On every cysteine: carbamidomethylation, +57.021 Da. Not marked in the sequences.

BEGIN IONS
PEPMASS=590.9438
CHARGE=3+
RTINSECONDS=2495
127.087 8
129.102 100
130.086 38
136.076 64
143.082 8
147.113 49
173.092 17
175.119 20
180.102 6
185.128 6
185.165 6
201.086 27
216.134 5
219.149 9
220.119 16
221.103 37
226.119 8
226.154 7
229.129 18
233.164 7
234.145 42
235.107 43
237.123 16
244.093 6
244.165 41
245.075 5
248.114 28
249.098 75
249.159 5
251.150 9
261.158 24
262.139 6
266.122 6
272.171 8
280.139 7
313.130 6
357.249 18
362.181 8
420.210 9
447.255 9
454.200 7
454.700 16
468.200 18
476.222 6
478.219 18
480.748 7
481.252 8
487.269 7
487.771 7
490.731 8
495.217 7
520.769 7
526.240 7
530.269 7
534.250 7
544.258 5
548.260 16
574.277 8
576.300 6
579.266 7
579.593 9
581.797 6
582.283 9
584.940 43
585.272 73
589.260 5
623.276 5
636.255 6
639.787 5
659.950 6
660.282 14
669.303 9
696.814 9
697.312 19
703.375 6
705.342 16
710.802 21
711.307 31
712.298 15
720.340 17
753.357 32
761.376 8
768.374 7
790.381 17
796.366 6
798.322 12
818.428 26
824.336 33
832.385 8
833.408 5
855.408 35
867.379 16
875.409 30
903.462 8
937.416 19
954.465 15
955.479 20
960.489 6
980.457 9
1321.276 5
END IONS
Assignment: QHLNCYHLEEGGVSK
Confidence: very strong
Modified residues: only the fixed ones | Error: -3.4 ppm | Matched intensity: 47% | Cleavages seen: 11 of 14 | Neutral mass: 1769.810 Da | Order not shown by the fragments: C5-Y6, G11-V13
Ions assigned: y1-H2O+ at 129.10; y1-NH3+ at 130.09; imm(Y) at 136.08; y1+ at 147.11; y2-H2O+ at 216.13; y2+ at 234.15; int(EGG) at 244.09; b2-H2O+ at 248.11; b2-NH3+ at 249.10; int(HL) at 251.15; b2+ at 266.12; y6-NH3++ at 280.14; b3-NH3+ at 362.18; y5+ at 447.26; b7-H2O++ at 468.20; b4-NH3+ at 476.22; y14+++ at 548.26; y6+ at 576.30; precursor-H2O+++ at 584.94; precursor-NH3+++ at 585.27; b9-H2O++ at 589.26; b5-NH3+ at 636.26; y11++ at 639.79; y12++ at 696.81; y7+ at 705.34; b12-H2O++ at 710.80; b12-NH3++ at 711.31; y13++ at 753.36; y8+ at 818.43; y9+ at 955.48

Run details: The analysed material came from Homo sapiens. Conditions of this sample: strain: LoVo. The proteins had been digested by trypsin. Frag. method: HCD.